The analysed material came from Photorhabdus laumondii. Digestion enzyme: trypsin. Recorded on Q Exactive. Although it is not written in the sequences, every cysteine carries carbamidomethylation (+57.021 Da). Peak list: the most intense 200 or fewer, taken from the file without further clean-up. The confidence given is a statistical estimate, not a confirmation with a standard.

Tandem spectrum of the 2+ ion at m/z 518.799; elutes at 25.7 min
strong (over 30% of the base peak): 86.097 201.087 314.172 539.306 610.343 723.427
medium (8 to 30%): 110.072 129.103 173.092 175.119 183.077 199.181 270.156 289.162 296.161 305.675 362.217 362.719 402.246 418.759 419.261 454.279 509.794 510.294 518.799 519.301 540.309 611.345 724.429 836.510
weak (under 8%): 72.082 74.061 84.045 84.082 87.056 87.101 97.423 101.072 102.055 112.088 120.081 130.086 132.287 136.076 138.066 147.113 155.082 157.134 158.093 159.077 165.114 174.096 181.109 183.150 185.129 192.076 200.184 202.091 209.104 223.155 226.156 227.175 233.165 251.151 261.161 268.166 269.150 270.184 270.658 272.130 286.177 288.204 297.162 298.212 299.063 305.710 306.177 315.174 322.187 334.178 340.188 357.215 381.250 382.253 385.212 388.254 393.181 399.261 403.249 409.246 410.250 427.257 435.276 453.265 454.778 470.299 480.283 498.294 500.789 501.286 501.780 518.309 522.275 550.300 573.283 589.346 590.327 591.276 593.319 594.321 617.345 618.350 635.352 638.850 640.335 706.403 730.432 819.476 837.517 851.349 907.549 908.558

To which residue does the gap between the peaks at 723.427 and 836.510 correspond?
That is a gap of 113.083, so it matches leucine or isoleucine (L/I) (residue mass 113.084).

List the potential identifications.
EALLAHLNR (99%)

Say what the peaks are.
86.097 [immonium L/I]; 610.343 [y5]; 201.087 [b2]; 539.306 [y4]; 723.427 [y6]; 314.172 [b3]; 509.794 [precursor-18^2+]; 362.217 [y6^2+]; 173.092 [a2]; 418.759 [y7^2+]; 402.246 [y3]; 270.156 [y4^2+]; 305.675 [y5^2+]; 611.345 [y5 isotope]; 836.510 [y7]; 518.799 [precursor^2+]; 724.429 [y6 isotope]; 510.294 [precursor-18^2+ isotope]; 175.119 [y1]; 519.301 [precursor^2+ isotope]; 183.077 [b2-18]; 296.161 [b3-18]; 110.072 [immonium H]; 540.309 [y4 isotope]; 289.162 [y2]; 419.261 [y7^2+ isotope]; 199.181 [int LL-28]; 362.719 [y6^2+ isotope]; 454.279 [y8^2+]; 185.129 [int AL]; 102.055 [a1]; 837.517 [y7 isotope]; 227.175 [int LL]; 409.246 [b4-18]; 157.134 [int AL-28]; 593.319 [y5-17]; 522.275 [y4-17]; 427.257 [b4]; 209.104 [int AH]; 202.091 [b2 isotope]; 322.187 [int LAH]; 306.177 [y5^2+ isotope]; 454.778 [y8^2+ isotope]; 298.212 [int ALL]; 270.658 [y4^2+ isotope]; 84.045 [immonium E-18]; 403.249 [y3 isotope]; 87.101 [immonium L/I isotope]; 706.403 [y6-17]; 635.352 [b6]; 617.345 [b6-18]; 315.174 [b3 isotope]; 399.261 [a4]; 251.151 [int HL]; 286.177 [a3]; 297.162 [b3-18 isotope]; 907.549 [y8]; 470.299 [a5]; 410.250 [b4-18 isotope]; 112.088 [immonium R-17]; 435.276 [int LLAH]; 181.109 [int AH-28]; 730.432 [b7-18]; 498.294 [b5]; 480.283 [b5-18]; 87.056 [immonium N]; 618.350 [b6-18 isotope]; 908.558 [y8 isotope]; 200.184 [int LL-28 isotope]; 594.321 [y5-17 isotope]; 223.155 [int HL-28]; 158.093 [y1-17]; 174.096 [a2 isotope]

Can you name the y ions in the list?
y1, y2, y3, y4, y5, y6, y7 and y8.

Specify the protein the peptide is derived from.
Translation initiation factor IF-2 (infB, Q7MYY7), residues 43 to 51.